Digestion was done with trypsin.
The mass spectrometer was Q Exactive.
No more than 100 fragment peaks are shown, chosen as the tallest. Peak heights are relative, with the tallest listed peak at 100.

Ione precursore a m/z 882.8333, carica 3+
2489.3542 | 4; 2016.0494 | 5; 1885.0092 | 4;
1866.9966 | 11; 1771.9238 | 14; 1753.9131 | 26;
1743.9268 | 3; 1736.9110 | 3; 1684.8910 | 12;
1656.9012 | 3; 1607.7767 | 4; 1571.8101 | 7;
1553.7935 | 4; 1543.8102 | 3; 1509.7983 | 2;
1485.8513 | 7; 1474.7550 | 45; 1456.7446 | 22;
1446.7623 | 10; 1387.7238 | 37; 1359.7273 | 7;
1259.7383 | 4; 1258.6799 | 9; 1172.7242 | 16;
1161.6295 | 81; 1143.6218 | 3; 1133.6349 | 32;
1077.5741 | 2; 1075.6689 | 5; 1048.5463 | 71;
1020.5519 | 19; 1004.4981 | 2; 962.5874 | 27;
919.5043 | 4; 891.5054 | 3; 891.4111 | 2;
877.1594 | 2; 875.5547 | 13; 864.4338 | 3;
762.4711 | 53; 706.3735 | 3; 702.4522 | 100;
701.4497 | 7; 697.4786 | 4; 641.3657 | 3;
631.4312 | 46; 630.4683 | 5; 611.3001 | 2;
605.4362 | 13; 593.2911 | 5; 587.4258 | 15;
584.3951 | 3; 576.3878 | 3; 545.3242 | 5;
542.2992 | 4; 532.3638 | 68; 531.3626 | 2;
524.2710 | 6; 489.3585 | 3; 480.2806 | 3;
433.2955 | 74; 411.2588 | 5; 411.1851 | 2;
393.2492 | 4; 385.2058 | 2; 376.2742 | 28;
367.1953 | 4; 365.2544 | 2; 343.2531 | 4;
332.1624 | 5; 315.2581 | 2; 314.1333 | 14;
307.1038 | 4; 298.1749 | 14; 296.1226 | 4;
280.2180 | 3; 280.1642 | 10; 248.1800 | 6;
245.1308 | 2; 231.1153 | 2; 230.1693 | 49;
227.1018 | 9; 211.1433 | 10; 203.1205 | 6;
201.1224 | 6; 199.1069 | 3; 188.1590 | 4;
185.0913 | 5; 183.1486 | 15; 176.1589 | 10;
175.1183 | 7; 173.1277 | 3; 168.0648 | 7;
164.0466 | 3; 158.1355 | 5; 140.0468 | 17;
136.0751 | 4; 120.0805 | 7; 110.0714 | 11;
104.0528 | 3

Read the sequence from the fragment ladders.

Precursor (3+) at m/z 882.8333: neutral mass 2645.478 Da.

y series | from C-terminus | start H2O + H+ (19.018):
y1 376.2742: +357.2564 = K(+229.16)
y2 433.2955: +57.0213 = G
y3 532.3638: +99.0683 = V
y4 631.4312: +99.0674 = V
y5 762.4711: +131.0399 = M
y6 875.5547: +113.0836 = L/I
y7 962.5874: +87.0327 = S
y8 1075.6689: +113.0815 = L/I
y9 1172.7242: +97.0553 = P
y? 1485.8513: +313.1271 = a gap, not read here
Difference between MH+ and the last y ion: 1160.63 = a gap, not read here

b series, N-terminal residue first, counted from a proton (1.007):
b1 587.4258: +586.4185 = K(+229.16) with the terminal +229.16
b2 702.4522: +115.0264 = D
b4 919.5043: +217.0521 = tentatively C(+57.02) + G, order unknown
b5 1048.5463: +129.0420 = E
b6 1161.6295: +113.0832 = L/I
b7 1258.6799: +97.0504 = P
b8 1387.7238: +129.0439 = E
b9 1474.7550: +87.0312 = S
b10 1571.8101: +97.0551 = P
b11 1684.8910: +113.0809 = L/I
b12 1771.9238: +87.0328 = S
b13 1885.0092: +113.0854 = L/I
b14 2016.0494: +131.0402 = M

What the steps support is [+229.1629]-K[+229.1629]D[217.0521 Da]ELPESPLSLMVVGK[+229.1629]; they leave the rest open. Any L could be I.

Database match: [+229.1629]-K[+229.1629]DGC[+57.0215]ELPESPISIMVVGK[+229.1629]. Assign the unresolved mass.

GC[+57.0215] weighs 217.052, for the gap of 217.0521.
Calculated mass 2645.474 Da; observed 2645.478 Da.

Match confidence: 0.99
Fragment annotation: {"Imm-M": 104.0528, "internal-IS-CO": 173.1277, "internal-LP-CO": 183.1486, "internal-SP": 185.0913, "internal-PE-CO": 199.1069, "internal-IS": 201.1224, "internal-MV-CO": 203.1205, "internal-LP": 211.1433, "internal-PE": 227.1018, "tag ion": 230.1693, "internal-MV": 231.1153, "internal-IM": 245.1308, "internal-SPI-H2O": 280.1642, "internal-PES-H2O": 296.1226, "internal-SPI": 298.1749, "internal-PES": 314.1333, "internal-SIM": 332.1624, "y1": 376.2742, "internal-SPIS": 385.2058, "internal-PESP": 411.1851, "internal-PISI": 411.2588, "y2": 433.2955, "internal-PESPI": 524.2710, "y3": 532.3638, "internal-PISIM": 542.2992, "b1": 587.4258, "internal-PESPIS": 611.3001, "y4": 631.4312, "internal-PISIMV": 641.3657, "b2": 702.4522, "y5": 762.4711, "y6": 875.5547, "precursor-NH3 3+": 877.1594, "a4": 891.5054, "b4": 919.5043, "y7": 962.5874, "a5": 1020.5519, "b5": 1048.5463, "y8": 1075.6689, "a6": 1133.6349, "b6-H2O": 1143.6218, "b6": 1161.6295, "y9": 1172.7242, "b7": 1258.6799, "a8": 1359.7273, "b8": 1387.7238, "a9": 1446.7623, "b9-H2O": 1456.7446, "b9": 1474.7550, "y12": 1485.8513, "a10": 1543.8102, "b10-H2O": 1553.7935, "b10": 1571.8101, "a11": 1656.9012, "b11": 1684.8910, "a12": 1743.9268, "b12-H2O": 1753.9131, "b12": 1771.9238, "b13-H2O": 1866.9966, "b13": 1885.0092, "b14": 2016.0494}